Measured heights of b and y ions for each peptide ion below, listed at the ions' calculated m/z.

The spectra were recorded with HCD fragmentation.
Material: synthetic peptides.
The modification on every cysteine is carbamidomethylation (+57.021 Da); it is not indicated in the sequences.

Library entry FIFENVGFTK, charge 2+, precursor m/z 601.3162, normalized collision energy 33
m/z: 147.113; rel: 3; id: y1 / m/z: 248.160; rel: 7; id: y2 / m/z: 261.160; rel: 21; id: b2 / m/z: 395.229; rel: 7; id: y3 / m/z: 408.228; rel: 2; id: b3 / m/z: 452.250; rel: 23; id: y4 / m/z: 471.240; rel: 2; id: y8^2+ / m/z: 551.319; rel: 10; id: y5
m/z: 665.362; rel: 21; id: y6 / m/z: 794.404; rel: 22; id: y7 / m/z: 941.473; rel: 100; id: y8 / m/z: 1054.557; rel: 6; id: y9

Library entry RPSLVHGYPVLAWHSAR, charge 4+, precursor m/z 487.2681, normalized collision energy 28
m/z: 175.119; rel: 9; id: y1 / m/z: 235.627; rel: 45; id: y4^2+ / m/z: 246.156; rel: 5; id: y2 / m/z: 328.667; rel: 27; id: y5^2+ / m/z: 333.188; rel: 64; id: y3 / m/z: 345.706; rel: 41; id: b6^2+ / m/z: 364.185; rel: 14; id: y6^2+ / m/z: 374.217; rel: 68; id: b7^2+
m/z: 420.727; rel: 14; id: y7^2+ / m/z: 454.277; rel: 18; id: b4 / m/z: 455.748; rel: 86; id: b8^2+ / m/z: 465.242; rel: 32; id: y12^3+ / m/z: 470.247; rel: 100; id: y4 / m/z: 504.275; rel: 18; id: b9^2+ / m/z: 518.788; rel: 77; id: y9^2+ / m/z: 538.628; rel: 5; id: b14^3+
m/z: 553.346; rel: 82; id: b5 / m/z: 553.809; rel: 91; id: b10^2+ / m/z: 600.320; rel: 9; id: y10^2+ / m/z: 610.351; rel: 64; id: b11^2+ / m/z: 628.830; rel: 23; id: y11^2+ / m/z: 645.870; rel: 64; id: b12^2+ / m/z: 656.326; rel: 50; id: y5 / m/z: 690.405; rel: 5; id: b6
m/z: 697.360; rel: 9; id: y12^2+ / m/z: 727.363; rel: 45; id: y6 / m/z: 747.426; rel: 9; id: b7 / m/z: 840.448; rel: 32; id: y7 / m/z: 910.489; rel: 23; id: b8 / m/z: 939.516; rel: 5; id: y8 / m/z: 1036.569; rel: 9; id: y9

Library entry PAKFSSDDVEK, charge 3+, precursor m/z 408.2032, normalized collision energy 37
m/z: 147.113; rel: 100; id: y1 / m/z: 169.097; rel: 43; id: b2 / m/z: 222.634; rel: 6; id: b4^2+ / m/z: 266.150; rel: 7; id: b5^2+ / m/z: 276.155; rel: 71; id: y2 / m/z: 297.192; rel: 36; id: b3 / m/z: 309.666; rel: 3; id: b6^2+ / m/z: 367.179; rel: 15; id: b7^2+
m/z: 375.224; rel: 42; id: y3 / m/z: 424.693; rel: 35; id: b8^2+ / m/z: 444.261; rel: 28; id: b4 / m/z: 490.251; rel: 42; id: y4 / m/z: 531.293; rel: 3; id: b5 / m/z: 605.278; rel: 33; id: y5 / m/z: 692.310; rel: 21; id: y6 / m/z: 733.352; rel: 16; id: b7
m/z: 779.342; rel: 35; id: y7 / m/z: 848.378; rel: 23; id: b8 / m/z: 926.410; rel: 37; id: y8

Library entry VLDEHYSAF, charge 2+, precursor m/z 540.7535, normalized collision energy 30
m/z: 166.086; rel: 100; id: y1 / m/z: 213.160; rel: 35; id: b2 / m/z: 237.123; rel: 22; id: y2 / m/z: 328.187; rel: 3; id: b3 / m/z: 422.695; rel: 3; id: b7^2+ / m/z: 487.219; rel: 3; id: y4 / m/z: 594.288; rel: 12; id: b5 / m/z: 624.278; rel: 10; id: y5
m/z: 753.320; rel: 9; id: y6 / m/z: 757.352; rel: 12; id: b6 / m/z: 844.384; rel: 22; id: b7 / m/z: 868.347; rel: 79; id: y7 / m/z: 915.421; rel: 26; id: b8 / m/z: 981.431; rel: 34; id: y8

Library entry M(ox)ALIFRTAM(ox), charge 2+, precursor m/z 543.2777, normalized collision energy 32
m/z: 166.053; rel: 30; id: y1 / m/z: 219.080; rel: 67; id: b2 / m/z: 237.090; rel: 5; id: y2 / m/z: 332.164; rel: 76; id: b3 / m/z: 338.138; rel: 3; id: y3 / m/z: 445.248; rel: 4; id: b4 / m/z: 494.239; rel: 13; id: y4 / m/z: 641.308; rel: 88; id: y5
m/z: 754.392; rel: 100; id: y6 / m/z: 849.465; rel: 6; id: b7 / m/z: 867.476; rel: 58; id: y7 / m/z: 920.502; rel: 5; id: b8 / m/z: 938.513; rel: 14; id: y8

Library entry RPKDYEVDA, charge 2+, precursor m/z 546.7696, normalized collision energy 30
m/z: 205.082; rel: 55; id: y2 / m/z: 254.161; rel: 16; id: b2 / m/z: 304.150; rel: 12; id: y3 / m/z: 330.677; rel: 3; id: b5^2+ / m/z: 382.256; rel: 7; id: b3 / m/z: 395.198; rel: 33; id: b6^2+ / m/z: 444.732; rel: 63; id: b7^2+ / m/z: 497.283; rel: 19; id: b4
m/z: 502.246; rel: 100; id: b8^2+ / m/z: 660.346; rel: 9; id: b5 / m/z: 789.389; rel: 60; id: b6 / m/z: 888.457; rel: 43; id: b7 / m/z: 1003.484; rel: 5; id: b8

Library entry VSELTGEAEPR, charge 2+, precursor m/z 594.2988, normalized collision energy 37
m/z: 175.119; rel: 11; id: y1 / m/z: 187.108; rel: 18; id: b2 / m/z: 272.172; rel: 88; id: y2 / m/z: 316.150; rel: 15; id: b3 / m/z: 380.185; rel: 2; id: y7^2+ / m/z: 401.214; rel: 5; id: y3 / m/z: 472.251; rel: 34; id: y4 / m/z: 601.294; rel: 12; id: y5
m/z: 658.315; rel: 71; id: y6 / m/z: 716.346; rel: 1; id: b7 / m/z: 759.363; rel: 100; id: y7 / m/z: 872.447; rel: 37; id: y8 / m/z: 1001.490; rel: 18; id: y9 / m/z: 1088.522; rel: 20; id: y10

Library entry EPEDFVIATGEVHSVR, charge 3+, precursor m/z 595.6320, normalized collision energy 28
m/z: 175.119; rel: 11; id: y1 / m/z: 227.103; rel: 2; id: b2 / m/z: 249.643; rel: 2; id: y4^2+ / m/z: 274.187; rel: 2; id: y2 / m/z: 299.177; rel: 3; id: y5^2+ / m/z: 361.219; rel: 8; id: y3 / m/z: 363.698; rel: 1; id: y6^2+ / m/z: 392.209; rel: 16; id: y7^2+
m/z: 442.733; rel: 40; id: y8^2+ / m/z: 478.251; rel: 81; id: y9^2+ / m/z: 498.278; rel: 16; id: y4 / m/z: 534.793; rel: 100; id: y10^2+ / m/z: 584.328; rel: 51; id: y11^2+ / m/z: 597.347; rel: 10; id: y5 / m/z: 657.862; rel: 18; id: y12^2+ / m/z: 715.375; rel: 13; id: y13^2+
m/z: 717.309; rel: 4; id: b6 / m/z: 726.389; rel: 5; id: y6 / m/z: 779.897; rel: 8; id: y14^2+ / m/z: 783.411; rel: 19; id: y7 / m/z: 884.458; rel: 24; id: y8 / m/z: 955.496; rel: 29; id: y9 / m/z: 1068.580; rel: 10; id: y10

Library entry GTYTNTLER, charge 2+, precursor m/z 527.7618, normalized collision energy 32
m/z: 159.076; rel: 11; id: b2 / m/z: 175.119; rel: 14; id: y1 / m/z: 304.162; rel: 8; id: y2 / m/z: 417.246; rel: 13; id: y3 / m/z: 423.187; rel: 2; id: b4 / m/z: 448.727; rel: 3; id: y7^2+ / m/z: 518.293; rel: 26; id: y4 / m/z: 632.336; rel: 66; id: y5
m/z: 733.384; rel: 100; id: y6 / m/z: 896.447; rel: 49; id: y7

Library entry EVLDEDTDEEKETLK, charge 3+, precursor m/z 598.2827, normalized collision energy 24
m/z: 147.113; rel: 1; id: y1 / m/z: 229.118; rel: 17; id: b2 / m/z: 496.251; rel: 1; id: y8^2+ / m/z: 546.775; rel: 7; id: y9^2+ / m/z: 586.272; rel: 1; id: b5 / m/z: 604.288; rel: 20; id: y10^2+ / m/z: 668.809; rel: 38; id: y11^2+ / m/z: 726.323; rel: 100; id: y12^2+
m/z: 782.865; rel: 72; id: y13^2+ / m/z: 832.399; rel: 3; id: y14^2+

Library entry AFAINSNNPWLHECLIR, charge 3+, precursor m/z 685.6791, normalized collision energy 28
m/z: 175.119; rel: 7; id: y1 / m/z: 219.113; rel: 52; id: b2 / m/z: 288.203; rel: 2; id: y2 / m/z: 290.150; rel: 52; id: b3 / m/z: 401.287; rel: 2; id: y3 / m/z: 403.234; rel: 5; id: b4 / m/z: 414.213; rel: 2; id: y6^2+ / m/z: 470.755; rel: 3; id: y7^2+
m/z: 561.318; rel: 4; id: y4 / m/z: 612.321; rel: 23; id: y9^2+ / m/z: 669.343; rel: 10; id: y10^2+ / m/z: 690.360; rel: 8; id: y5 / m/z: 726.364; rel: 12; id: y11^2+ / m/z: 769.880; rel: 28; id: y12^2+ / m/z: 826.902; rel: 94; id: y13^2+ / m/z: 827.419; rel: 100; id: y6
m/z: 832.395; rel: 6; id: b8 / m/z: 883.444; rel: 40; id: y14^2+ / m/z: 918.962; rel: 54; id: y15^2+ / m/z: 940.503; rel: 10; id: y7 / m/z: 1126.583; rel: 3; id: y8 / m/z: 1223.635; rel: 16; id: y9 / m/z: 1337.678; rel: 2; id: y10

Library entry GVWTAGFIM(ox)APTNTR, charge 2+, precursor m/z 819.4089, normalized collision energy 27
m/z: 157.097; rel: 4; id: b2 / m/z: 175.119; rel: 6; id: y1 / m/z: 276.167; rel: 7; id: y2 / m/z: 343.176; rel: 20; id: b3 / m/z: 390.210; rel: 3; id: y3 / m/z: 444.224; rel: 24; id: b4 / m/z: 460.237; rel: 3; id: y8^2+ / m/z: 491.257; rel: 3; id: y4
m/z: 515.261; rel: 16; id: b5 / m/z: 533.771; rel: 2; id: y9^2+ / m/z: 562.282; rel: 3; id: y10^2+ / m/z: 572.283; rel: 10; id: b6 / m/z: 588.310; rel: 59; id: y5 / m/z: 597.800; rel: 9; id: y11^2+ / m/z: 648.324; rel: 14; id: y12^2+ / m/z: 659.347; rel: 42; id: y6
m/z: 719.351; rel: 16; id: b7 / m/z: 741.364; rel: 34; id: y13^2+ / m/z: 806.383; rel: 63; id: y7 / m/z: 832.435; rel: 8; id: b8 / m/z: 919.467; rel: 51; id: y8 / m/z: 979.471; rel: 4; id: b9 / m/z: 1050.508; rel: 5; id: b10 / m/z: 1066.535; rel: 26; id: y9
m/z: 1123.556; rel: 100; id: y10 / m/z: 1194.594; rel: 44; id: y11 / m/z: 1295.641; rel: 27; id: y12 / m/z: 1481.721; rel: 2; id: y13